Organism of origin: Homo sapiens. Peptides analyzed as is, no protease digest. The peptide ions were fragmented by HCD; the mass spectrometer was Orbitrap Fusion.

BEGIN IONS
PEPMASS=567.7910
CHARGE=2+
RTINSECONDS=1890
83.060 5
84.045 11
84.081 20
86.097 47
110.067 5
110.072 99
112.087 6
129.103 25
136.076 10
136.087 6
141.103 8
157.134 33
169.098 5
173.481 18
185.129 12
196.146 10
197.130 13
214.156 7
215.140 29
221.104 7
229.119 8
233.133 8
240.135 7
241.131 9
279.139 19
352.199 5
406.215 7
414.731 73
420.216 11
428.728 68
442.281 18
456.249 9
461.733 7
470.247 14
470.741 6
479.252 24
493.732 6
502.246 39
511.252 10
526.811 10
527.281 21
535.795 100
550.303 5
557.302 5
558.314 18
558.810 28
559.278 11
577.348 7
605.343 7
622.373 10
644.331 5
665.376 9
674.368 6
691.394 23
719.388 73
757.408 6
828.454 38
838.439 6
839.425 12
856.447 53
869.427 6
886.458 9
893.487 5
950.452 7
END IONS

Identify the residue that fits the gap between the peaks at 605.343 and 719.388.
Gap of 114.045 observed, consistent with residue mass 114.043 for asparagine (N).

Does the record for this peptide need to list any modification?
Yes. To be listed: oxidation on M8.

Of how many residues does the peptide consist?
Length: 9 residues.

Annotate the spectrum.
- y2, 279.139
- y7, 950.452
- b2, 185.129
- b4, 442.281
- b5, 605.343
- b6, 719.388
- b7, 856.447
- b7++, 428.728
- b8++, 502.246
- y2-CH4SO, 215.140
- y3-CH4SO, 352.199
- y7-CH4SO, 886.458
- b7-H2O, 838.439
- b7-NH3, 839.425
- b7-NH3++, 420.216
- b8-NH3++, 493.732
- a2, 157.134
- a5, 577.348
- a6, 691.394
- a7, 828.454
- precursor-CH4SO++, 535.795
- precursor-NH3++, 559.278
- imm. L/I, 86.097
- imm. H, 110.072
- imm. R-NH3, 112.087
- imm. Y, 136.076

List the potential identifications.
1. ALTRYNHM[Oxidation]L, secure, 99%

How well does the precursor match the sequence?
The error is +2.0 ppm relative to the theoretical m/z of 567.7899.

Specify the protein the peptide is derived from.
Condensin complex subunit 1 (NCAPD2, Q15021), residues 230 to 238.